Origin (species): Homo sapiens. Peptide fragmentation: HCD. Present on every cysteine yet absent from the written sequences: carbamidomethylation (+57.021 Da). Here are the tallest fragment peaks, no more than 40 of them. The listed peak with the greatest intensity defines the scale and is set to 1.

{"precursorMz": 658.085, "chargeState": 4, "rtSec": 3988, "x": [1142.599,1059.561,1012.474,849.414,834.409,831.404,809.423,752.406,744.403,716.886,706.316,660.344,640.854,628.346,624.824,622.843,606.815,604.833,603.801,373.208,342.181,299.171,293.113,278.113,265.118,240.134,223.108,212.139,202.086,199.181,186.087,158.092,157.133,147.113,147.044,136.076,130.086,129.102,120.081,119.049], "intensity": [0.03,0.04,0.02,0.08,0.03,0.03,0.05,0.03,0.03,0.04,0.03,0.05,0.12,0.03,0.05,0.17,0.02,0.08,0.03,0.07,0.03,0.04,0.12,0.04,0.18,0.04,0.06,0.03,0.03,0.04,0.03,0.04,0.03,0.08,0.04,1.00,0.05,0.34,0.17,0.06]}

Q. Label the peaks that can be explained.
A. 147.11 (y1 +K) | 373.21 (y3 +PE) | 744.40 (y6 +RQS) | 1059.56 (y9 +MAI) | 603.80 (y10 2+ +M(ox)) | 660.34 (y11 2+ +I) | 716.89 (y12 2+ +L) | 752.41 (y13 2+ +A) | 809.42 (y14 2+ +N) | 293.11 (b2 +YE) | 849.41 (b7) | 1012.47 (b8 +Y) | 129.10 (y1-H2O) | 130.09 (y1-NH3) | 1142.60 (y10-CH4SO) | 628.35 (y11-CH4SO 2+) | 831.40 (b7-H2O) | 265.12 (a2) | 158.09 (int NA-CO) | 186.09 (int NA) | 278.11 (int YN) | 299.17 (int NAL) | 342.18 (int PPF) | 706.32 (int PPFSYN) | 120.08 (imm F) | 136.08 (imm Y)

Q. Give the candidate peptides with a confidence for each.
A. YEKPPFSYNALIM(ox)MAIRQSPEK (0.90) or YEKPPFSYNALIMM(ox)AIRQSPEK (0.05)
The doubt is over which residue is modified.

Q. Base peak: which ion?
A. The signal at m/z 136.076 is annotated imm Y: the immonium ion of tyrosine.

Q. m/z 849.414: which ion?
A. m/z 849.414 is b7: the first 7 residues (YEKPPFS), charge 1+.